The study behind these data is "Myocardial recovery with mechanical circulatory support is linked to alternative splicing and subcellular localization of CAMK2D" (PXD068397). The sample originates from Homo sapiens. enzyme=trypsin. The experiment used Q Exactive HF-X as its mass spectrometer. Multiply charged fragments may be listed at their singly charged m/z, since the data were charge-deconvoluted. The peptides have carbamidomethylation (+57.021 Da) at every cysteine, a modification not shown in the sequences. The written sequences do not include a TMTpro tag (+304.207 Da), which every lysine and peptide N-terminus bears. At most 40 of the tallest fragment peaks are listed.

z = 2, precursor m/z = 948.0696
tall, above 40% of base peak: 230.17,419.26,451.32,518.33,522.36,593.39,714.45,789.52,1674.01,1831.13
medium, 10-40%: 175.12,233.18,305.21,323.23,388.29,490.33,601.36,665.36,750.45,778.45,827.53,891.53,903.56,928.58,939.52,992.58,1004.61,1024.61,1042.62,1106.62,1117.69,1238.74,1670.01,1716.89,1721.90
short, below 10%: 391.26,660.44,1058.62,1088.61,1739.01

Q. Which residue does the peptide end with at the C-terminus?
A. Lysine (K)

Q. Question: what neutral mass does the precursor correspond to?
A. Multiplying (m/z − 1.00728) by 2 gives a neutral mass of 1894.125 Da.

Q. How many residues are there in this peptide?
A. A total of 12 residues.

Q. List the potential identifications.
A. NVM[+15.9949]ILTNPVAAK (almost certain, 99%)

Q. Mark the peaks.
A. 789.52 y5, 451.32 y1, 593.39 y3, 522.36 y2, 419.26 b1, 714.45 b4-CH4SO, 518.33 b2, 601.36 b3-CH4SO, 1042.62 b7-CH4SO, 490.33 a2, 305.21 intact tag, 827.53 b5-CH4SO, 665.36 b3, 903.56 y6, 1106.62 b7, 778.45 b4, 891.53 b5, 1004.61 y7, 1117.69 y8, 928.58 b6-CH4SO, 992.58 b6, 750.45 a4, 1238.74 b9-CH4SO, 1088.61 b7-H2O, 391.26 a1

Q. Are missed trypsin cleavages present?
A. None were missed.

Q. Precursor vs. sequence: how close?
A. The theoretical value, m/z 948.0676, yields a relative error of +2.1 ppm.

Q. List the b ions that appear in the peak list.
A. b1, b2, b3, b4, b5, b6 and b7.